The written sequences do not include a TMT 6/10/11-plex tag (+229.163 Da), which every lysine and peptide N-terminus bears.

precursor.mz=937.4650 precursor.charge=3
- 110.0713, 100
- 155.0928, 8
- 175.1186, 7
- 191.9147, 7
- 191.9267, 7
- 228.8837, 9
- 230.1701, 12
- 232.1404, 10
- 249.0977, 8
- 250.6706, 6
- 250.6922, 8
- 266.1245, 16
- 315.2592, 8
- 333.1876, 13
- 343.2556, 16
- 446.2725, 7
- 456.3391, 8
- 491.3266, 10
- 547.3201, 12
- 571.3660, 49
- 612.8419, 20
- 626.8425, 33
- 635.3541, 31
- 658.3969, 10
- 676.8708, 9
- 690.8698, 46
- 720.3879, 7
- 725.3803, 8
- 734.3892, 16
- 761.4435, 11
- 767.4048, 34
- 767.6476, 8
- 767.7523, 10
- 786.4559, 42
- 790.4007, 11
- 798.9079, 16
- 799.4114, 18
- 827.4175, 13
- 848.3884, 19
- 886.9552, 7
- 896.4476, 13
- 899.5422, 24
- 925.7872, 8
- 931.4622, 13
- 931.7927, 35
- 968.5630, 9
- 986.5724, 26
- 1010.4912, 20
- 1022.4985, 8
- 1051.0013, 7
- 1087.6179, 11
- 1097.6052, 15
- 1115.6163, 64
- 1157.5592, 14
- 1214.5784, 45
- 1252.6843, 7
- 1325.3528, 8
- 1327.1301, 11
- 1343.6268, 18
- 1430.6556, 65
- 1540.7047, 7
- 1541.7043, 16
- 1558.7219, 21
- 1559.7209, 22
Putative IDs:
  IIDSQLSEHQSEGFNEGYTLTGR (prob. 99%)
PTMs: only the fixed ones
Calculated monoisotopic mass: 2809.3722 Da
Precursor error: +0.4 ppm
Bonds covered: 22 of 22
Precursor neutral mass: 2809.373 Da
Residues the ladder does not order: none
Annotation: 175.1186 y1; 232.1404 y2; 333.1876 y3; 446.2725 y4; 547.3201 y5; 767.4048 y7; 896.4476 y8; 1010.4912 y9; 1157.5592 y10; 1214.5784 y11; 1343.6268 y12; 1430.6556 y13; 1558.7219 y14; 848.3884 y15 2+; 343.2556 b1; 456.3391 b2; 571.3660 b3; 658.3969 b4; 786.4559 b5; 899.5422 b6; 986.5724 b7; 1115.6163 b8; 1252.6843 b9; 626.8425 b9 2+; 690.8698 b10 2+; 734.3892 b11 2+; 798.9079 b12 2+; 827.4175 b13 2+; 1022.4985 b16 2+; 1051.0013 b17 2+; 1540.7047 y14-H2O; 968.5630 b7-H2O; 1097.6052 b8-H2O; 725.3803 b11-H2O 2+; 790.4007 b12-NH3 2+; 315.2592 a1; 1087.6179 a8; 931.4622 parent-H2O 3+; 931.7927 parent-NH3 3+; 266.1245 internal HQ; 110.0713 imm(H); 230.1701 tag ion; 799.4114 b12 2+ isotope; 1559.7209 y14 isotope

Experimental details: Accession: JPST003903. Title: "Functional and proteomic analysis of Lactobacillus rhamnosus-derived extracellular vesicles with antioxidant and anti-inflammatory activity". The sample derives from Lacticaseibacillus rhamnosus. The sample: strain: BS-Pro-8 (KCTC 15876BP); material: bacterial vesicles (extracellular vesicles and cell-derived vesicles, pooled); method: TMT 6-plex, nano-LC C18, Orbitrap Exploris 480; tmt channels: extracellular vesicles and cell-derived vesicles. Digestion of the proteins employed trypsin. Fragmentation method: HCD.